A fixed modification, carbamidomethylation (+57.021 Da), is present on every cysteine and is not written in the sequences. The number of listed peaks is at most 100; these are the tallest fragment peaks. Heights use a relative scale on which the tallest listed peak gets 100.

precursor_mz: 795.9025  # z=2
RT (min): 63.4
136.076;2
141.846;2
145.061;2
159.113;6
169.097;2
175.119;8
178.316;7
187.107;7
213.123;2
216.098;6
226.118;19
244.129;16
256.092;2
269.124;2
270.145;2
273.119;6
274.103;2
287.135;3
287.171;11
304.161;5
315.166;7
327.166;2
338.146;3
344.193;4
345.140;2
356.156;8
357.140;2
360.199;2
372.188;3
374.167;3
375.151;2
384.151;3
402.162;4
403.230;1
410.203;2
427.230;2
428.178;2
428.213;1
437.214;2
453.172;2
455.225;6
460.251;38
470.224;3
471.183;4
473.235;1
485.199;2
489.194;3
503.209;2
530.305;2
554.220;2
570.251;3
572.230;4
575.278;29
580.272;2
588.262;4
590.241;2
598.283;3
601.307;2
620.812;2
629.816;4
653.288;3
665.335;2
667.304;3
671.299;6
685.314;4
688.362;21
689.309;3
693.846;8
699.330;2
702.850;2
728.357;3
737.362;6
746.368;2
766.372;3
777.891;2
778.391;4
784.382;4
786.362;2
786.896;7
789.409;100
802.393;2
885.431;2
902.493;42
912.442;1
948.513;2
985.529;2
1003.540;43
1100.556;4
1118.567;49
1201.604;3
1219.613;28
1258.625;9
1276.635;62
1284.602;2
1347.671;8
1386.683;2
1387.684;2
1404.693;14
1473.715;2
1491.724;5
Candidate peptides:
* VSGAGTDTITIDGVER (prob. 0.99)
Modifications: none
Formula: C65H111N19O27
Calculated monoisotopic mass: 1589.7897 Da
Share of listed intensity explained: 85%
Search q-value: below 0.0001
Order not fixed by the main ion series: none
Matched peaks: 145.061 -> internal SG, 159.113 -> a2, 169.097 -> b2-H2O, 175.119 -> y1, 187.107 -> b2, 216.098 -> internal SGA, 226.118 -> b3-H2O, 244.129 -> b3, 256.092 -> internal GTD-H2O, 273.119 -> internal SGAG, 274.103 -> internal GTD, 287.135 -> y2-NH3, 287.171 -> a4, 304.161 -> y2, 315.166 -> b4, 344.193 -> a5, 345.140 -> internal AGTD, 372.188 -> b5, 375.151 -> internal GTDT, 403.230 -> y3, 455.225 -> b6-H2O, 460.251 -> y4, 473.235 -> b6, 570.251 -> b7-H2O, 575.278 -> y5, 588.262 -> b7, 601.307 -> y11-H2O 2+, 629.816 -> y12-H2O 2+, 665.335 -> y13-H2O 2+, 671.299 -> b8-H2O, 688.362 -> y6, 689.309 -> b8, 693.846 -> y14-H2O 2+, 702.850 -> y14 2+, 737.362 -> y15-H2O 2+, 746.368 -> y15 2+, 784.382 -> b9-H2O, 786.896 -> parent-H2O 2+, 789.409 -> y7, 802.393 -> b9, 885.431 -> b10-H2O, 902.493 -> y8, 985.529 -> y9-H2O, 1003.540 -> y9, 1100.556 -> y10-H2O, 1118.567 -> y10, 1201.604 -> y11-H2O, 1219.613 -> y11, 1258.625 -> y12-H2O, 1276.635 -> y12, 1347.671 -> y13, 1386.683 -> y14-H2O, 1387.684 -> y14-H2O iso1, 1404.693 -> y14, 1473.715 -> y15-H2O, 1491.724 -> y15

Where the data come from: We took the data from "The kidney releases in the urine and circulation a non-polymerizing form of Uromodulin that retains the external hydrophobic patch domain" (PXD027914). Peptides were produced with trypsin as the protease. How were the ions fragmented? By HCD.